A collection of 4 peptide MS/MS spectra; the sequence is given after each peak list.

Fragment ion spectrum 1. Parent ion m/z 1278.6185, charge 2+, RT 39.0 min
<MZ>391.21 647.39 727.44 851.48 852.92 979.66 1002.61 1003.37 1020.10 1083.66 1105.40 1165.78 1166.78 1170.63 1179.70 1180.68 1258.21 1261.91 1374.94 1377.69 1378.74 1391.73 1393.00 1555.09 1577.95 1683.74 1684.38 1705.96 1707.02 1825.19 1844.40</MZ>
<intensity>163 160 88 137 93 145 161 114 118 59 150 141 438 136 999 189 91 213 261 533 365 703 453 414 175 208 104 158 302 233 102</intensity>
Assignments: 851.48 = y7, 979.66 = y8 +K, 1179.70 = y10 +LS, 1391.73 = y12 +PD, 1555.09 = y13 +Y, 1683.74 = y14 +E, 1083.66 = y18^2, 391.21 = b3 +LNY, 1002.61 = b8, 1165.78 = b9 +Y, 1377.69 = b11 +PD, 1577.95 = b13 +LS, 1705.96 = b14 +K, 727.44 = b6-NH3, 1180.68 = y10 M+1, 1378.74 = b11 M+1
Proposed peptide: LNYKPQEEYPDLSKHNNHMAK [probable, 90%]

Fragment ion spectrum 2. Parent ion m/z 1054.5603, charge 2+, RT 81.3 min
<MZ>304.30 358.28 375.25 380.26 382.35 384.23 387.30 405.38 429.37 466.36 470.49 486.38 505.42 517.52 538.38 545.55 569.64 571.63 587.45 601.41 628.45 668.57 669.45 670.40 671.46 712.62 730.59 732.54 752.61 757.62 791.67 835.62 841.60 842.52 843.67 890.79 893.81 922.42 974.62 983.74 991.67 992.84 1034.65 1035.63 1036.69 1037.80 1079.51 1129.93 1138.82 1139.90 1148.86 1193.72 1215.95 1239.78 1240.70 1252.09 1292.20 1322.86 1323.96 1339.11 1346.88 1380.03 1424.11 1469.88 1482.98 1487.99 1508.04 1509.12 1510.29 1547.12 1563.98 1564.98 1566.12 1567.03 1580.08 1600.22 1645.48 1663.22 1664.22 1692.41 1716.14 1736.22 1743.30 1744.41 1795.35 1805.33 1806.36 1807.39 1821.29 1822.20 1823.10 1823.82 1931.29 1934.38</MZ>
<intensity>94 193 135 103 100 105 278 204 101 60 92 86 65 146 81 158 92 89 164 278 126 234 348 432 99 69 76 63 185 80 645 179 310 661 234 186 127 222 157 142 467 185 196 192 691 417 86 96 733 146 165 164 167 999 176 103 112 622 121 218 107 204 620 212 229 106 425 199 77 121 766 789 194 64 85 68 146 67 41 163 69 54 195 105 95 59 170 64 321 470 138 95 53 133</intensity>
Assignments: 601.41 = y5, 730.59 = y6 +E, 893.81 = y7 +Y, 1322.86 = y12, 1380.03 = y13 +G, 1563.98 = y15 +PS, 1663.22 = y16 +V, 1805.33 = y18 +AA, 304.30 = b2 +FR, 375.25 = b3 +A, 545.55 = b5 +AV, 1215.95 = b13, 1508.04 = b15 +YE, 1821.29 = b18 +ALE, 1716.14 = y17-H2O, 358.28 = b3-NH3, 429.37 = b4-NH3, 517.52 = a5, 1323.96 = y12 M+1, 1509.12 = b15 M+1, 1564.98 = y15 M+1, 1664.22 = y16 M+1
Proposed peptide: FRAAVPSGASTGIYEALELR [confident, 99%]

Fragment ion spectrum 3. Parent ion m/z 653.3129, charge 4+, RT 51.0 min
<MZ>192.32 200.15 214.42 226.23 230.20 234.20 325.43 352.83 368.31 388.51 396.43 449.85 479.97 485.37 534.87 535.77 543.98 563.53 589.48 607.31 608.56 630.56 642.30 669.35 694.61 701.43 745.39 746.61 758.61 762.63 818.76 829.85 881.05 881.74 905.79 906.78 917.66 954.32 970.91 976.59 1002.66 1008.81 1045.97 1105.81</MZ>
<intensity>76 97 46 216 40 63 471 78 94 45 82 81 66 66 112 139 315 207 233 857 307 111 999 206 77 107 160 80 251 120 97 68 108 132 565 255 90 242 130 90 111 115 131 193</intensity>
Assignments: 234.20 = y2 +SK, 905.79 = y15^2, 954.32 = y16^2 +P, 1002.66 = y17^2 +P, 607.31 = b5, 352.83 = b6^2 +P, 449.85 = b8^2 +PP, 226.23 = b2-H2O, 818.76 = b14^2 or y21^3
Proposed peptide: RSFDTPPPPMDEKHNYYTSISK [probable, 90%]

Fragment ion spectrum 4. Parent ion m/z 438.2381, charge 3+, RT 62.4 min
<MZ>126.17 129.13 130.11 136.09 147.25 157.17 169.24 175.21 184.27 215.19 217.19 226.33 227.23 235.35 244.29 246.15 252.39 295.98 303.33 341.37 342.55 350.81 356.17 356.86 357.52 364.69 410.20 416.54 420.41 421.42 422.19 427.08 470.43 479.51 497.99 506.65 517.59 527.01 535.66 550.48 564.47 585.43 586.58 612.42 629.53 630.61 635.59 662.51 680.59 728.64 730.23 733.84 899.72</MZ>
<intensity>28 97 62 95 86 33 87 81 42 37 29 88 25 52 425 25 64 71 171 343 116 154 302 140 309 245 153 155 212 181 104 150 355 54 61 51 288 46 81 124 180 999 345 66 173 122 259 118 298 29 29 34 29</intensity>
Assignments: 147.25 = y1 +K, 244.29 = y2 +P, 357.52 = y3 +I, 470.43 = y4 +L, 585.43 = y5 +D, 550.48 = y9^2, 629.53 = b5, 728.64 = b6 +V, 364.69 = b6^2, 535.66 = b9^2 +DLI, 129.13 = y1-H2O, 226.33 = y2-H2O, 612.42 = b5-NH3, 586.58 = y5 M+1
Proposed peptide: GRDWNVDLIPK [probable, 95%]

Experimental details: The six runs appear to be processed protein search outputs from a series of related acquisitions on one instrument. The peptides come from proteins digested with trypsin. Low-resolution MS/MS; allow 0.5 m/z on fragment masses.